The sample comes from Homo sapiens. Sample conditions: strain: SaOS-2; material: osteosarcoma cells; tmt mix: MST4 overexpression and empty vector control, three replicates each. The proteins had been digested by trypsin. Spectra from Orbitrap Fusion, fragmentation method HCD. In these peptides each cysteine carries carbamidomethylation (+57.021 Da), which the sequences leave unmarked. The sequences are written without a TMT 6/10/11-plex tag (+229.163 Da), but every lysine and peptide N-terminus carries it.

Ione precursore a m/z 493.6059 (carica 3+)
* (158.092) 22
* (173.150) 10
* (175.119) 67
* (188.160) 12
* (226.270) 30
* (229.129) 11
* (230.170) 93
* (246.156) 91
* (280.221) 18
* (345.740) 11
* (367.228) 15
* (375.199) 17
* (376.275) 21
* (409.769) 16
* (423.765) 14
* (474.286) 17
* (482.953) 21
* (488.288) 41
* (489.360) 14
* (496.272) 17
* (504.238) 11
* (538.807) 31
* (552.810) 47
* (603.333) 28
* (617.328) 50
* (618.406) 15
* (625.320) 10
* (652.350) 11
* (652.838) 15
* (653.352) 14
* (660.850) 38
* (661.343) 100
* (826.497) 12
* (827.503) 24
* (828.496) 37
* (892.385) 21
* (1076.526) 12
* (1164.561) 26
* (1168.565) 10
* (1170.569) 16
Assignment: KMQEEEAR
Est. probability: 0.99
PTMs: only the fixed ones
Calculated mass: 1477.7965 Da
Precursor error: -0.4 ppm
Bond coverage: 6 of 7
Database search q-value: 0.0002
Source protein: Protein scribble homolog (SCRIB, Q14160)
Location: 1387-1394
Peak identities:
m/z 158.092: y1-NH3+
m/z 175.119: y1+
m/z 229.129: y2-NH3+
m/z 230.170: intact tag
m/z 246.156: y2+
m/z 375.199: y3+
m/z 423.765: b3++
m/z 488.288: b4++
m/z 504.238: y4+
m/z 552.810: b5++
m/z 617.328: b6++
m/z 652.838: b7++
m/z 892.385: y7+